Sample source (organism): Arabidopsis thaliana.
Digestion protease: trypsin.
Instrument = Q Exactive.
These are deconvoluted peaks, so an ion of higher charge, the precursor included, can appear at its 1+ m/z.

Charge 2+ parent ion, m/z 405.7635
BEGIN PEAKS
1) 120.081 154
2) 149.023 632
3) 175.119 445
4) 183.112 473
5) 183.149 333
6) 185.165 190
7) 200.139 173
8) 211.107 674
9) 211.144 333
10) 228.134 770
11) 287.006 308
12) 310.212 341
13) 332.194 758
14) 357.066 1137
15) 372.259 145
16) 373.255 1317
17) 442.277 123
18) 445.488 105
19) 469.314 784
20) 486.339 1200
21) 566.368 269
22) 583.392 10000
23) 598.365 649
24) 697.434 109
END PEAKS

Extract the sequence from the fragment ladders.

The 2+ precursor ion, m/z 405.7635, has neutral mass 809.512 Da.

The y ladder begins at 19.018 (water plus a proton) and is read from the C-terminus:
y1 175.119: +156.101 = R
y3 373.255: +198.136 = possibly V + V
y4 486.339: +113.084 = L/I
y5 583.392: +97.053 = P
y6 697.434: +114.042 = N
From the last y ion up to MH+: 113.09 = L/I

These steps get as far as LNPL<198.136>R, leaving the gaps open. Mass does not tell L from I, so L stands for either.

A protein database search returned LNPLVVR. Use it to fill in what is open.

VV weighs 198.137, for the gap of 198.136.
Peptide mass: 809.512 Da (calculated).

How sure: 99%
Peak labels: 175.119 (y1), 183.149 (int(PL-CO)), 200.139 (a2), 211.107 (b2-NH3), 211.144 (int(PL)), 228.134 (b2), 310.212 (int(PLV)), 373.255 (y3), 469.314 (y4-NH3), 486.339 (y4), 566.368 (y5-NH3), 583.392 (y5), 697.434 (y6)